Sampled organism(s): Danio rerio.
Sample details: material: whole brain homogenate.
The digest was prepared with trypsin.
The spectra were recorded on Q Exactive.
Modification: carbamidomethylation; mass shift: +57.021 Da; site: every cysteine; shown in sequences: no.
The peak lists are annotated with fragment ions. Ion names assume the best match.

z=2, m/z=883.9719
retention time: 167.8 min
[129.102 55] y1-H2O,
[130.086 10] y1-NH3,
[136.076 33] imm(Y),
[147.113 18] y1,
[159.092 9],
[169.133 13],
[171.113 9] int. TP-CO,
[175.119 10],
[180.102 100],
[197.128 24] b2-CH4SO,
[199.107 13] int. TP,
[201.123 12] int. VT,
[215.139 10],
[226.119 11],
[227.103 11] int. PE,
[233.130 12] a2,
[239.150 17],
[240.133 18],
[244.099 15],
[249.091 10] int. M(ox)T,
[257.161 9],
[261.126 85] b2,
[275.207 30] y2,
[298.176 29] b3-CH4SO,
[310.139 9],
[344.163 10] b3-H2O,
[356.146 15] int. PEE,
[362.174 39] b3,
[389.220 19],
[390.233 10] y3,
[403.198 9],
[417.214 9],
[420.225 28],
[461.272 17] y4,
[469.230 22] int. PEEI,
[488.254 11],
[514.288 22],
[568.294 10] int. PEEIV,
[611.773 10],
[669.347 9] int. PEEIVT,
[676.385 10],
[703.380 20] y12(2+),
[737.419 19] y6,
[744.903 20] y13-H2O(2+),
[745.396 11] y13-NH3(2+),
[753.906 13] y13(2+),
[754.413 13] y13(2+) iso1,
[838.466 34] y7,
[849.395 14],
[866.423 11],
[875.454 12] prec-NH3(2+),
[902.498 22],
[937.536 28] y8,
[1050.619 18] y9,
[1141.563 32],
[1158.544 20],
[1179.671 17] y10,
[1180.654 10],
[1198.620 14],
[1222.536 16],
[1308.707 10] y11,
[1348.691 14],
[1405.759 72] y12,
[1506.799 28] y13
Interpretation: LM(ox)TPEEIVTYIADKK (90%)
PTMs: oxidation on M2
Elemental formula: C79H131N17O26S
Bonds covered: 12 of 14
From protein: Acyl carrier protein (ndufab1b, F1QCE9)
Protein positions: 135-149
Probably mixed in: QKYPYWPYKPVADL, 2+, precursor 884.46. Ions: b2 257.161, b3 420.225, y5 514.288, b6 866.423, y8 902.498, y11 1348.691